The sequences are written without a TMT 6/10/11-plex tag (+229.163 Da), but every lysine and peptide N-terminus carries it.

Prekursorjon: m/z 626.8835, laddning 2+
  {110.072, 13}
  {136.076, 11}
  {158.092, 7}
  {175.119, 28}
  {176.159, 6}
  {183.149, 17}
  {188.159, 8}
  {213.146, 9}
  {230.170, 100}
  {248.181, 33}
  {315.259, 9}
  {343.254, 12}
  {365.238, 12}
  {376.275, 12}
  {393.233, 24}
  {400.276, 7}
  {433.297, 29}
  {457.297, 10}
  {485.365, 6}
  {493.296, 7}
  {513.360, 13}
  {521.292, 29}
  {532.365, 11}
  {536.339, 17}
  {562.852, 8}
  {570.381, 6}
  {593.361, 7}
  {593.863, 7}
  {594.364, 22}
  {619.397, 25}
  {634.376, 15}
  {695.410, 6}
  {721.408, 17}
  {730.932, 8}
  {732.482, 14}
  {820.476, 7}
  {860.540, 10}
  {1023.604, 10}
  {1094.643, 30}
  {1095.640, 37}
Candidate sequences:
#1 YQLSVGK (0.99)
Modified residues: only the fixed ones | Monoisotopic mass: 1251.7593 Da | Precursor mass error: -5.4 ppm | Intensity explained: 49% | Bond coverage: 6 of 6 | Species: Equus caballus | Observed mass: 1251.752 Da | Order taken from the database: none
Explained peaks:
  {110.072, 13} = ?
  {136.076, 11} = imm(Y)
  {158.092, 7} = ?
  {175.119, 28} = ?
  {176.159, 6} = ?
  {183.149, 17} = ?
  {188.159, 8} = ?
  {213.146, 9} = ?
  {230.170, 100} = cleaved tag
  {248.181, 33} = ?
  {315.259, 9} = ?
  {343.254, 12} = ?
  {365.238, 12} = a_1+
  {376.275, 12} = y_1+
  {393.233, 24} = b_1+
  {400.276, 7} = ?
  {433.297, 29} = y_2+
  {457.297, 10} = ?
  {485.365, 6} = ?
  {493.296, 7} = a_2+
  {513.360, 13} = ?
  {521.292, 29} = b_2+
  {532.365, 11} = y_3+
  {536.339, 17} = ?
  {562.852, 8} = ?
  {570.381, 6} = ?
  {593.361, 7} = ?
  {593.863, 7} = ?
  {594.364, 22} = ?
  {619.397, 25} = y_4+
  {634.376, 15} = b_3+
  {695.410, 6} = ?
  {721.408, 17} = b_4+
  {730.932, 8} = ?
  {732.482, 14} = y_5+
  {820.476, 7} = b_5+
  {860.540, 10} = y_6+
  {1023.604, 10} = ?
  {1094.643, 30} = ?
  {1095.640, 37} = ?

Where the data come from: Sample species: Equus caballus. The sample: strain: Warmblood; material: gluteus medius muscle; mixed groups: myofibrillar myopathy and control horses in one TMT10 set; extract: RIPA buffer protein extract, tryptic peptides. For digestion, trypsin was used. Measured on Q Exactive HF.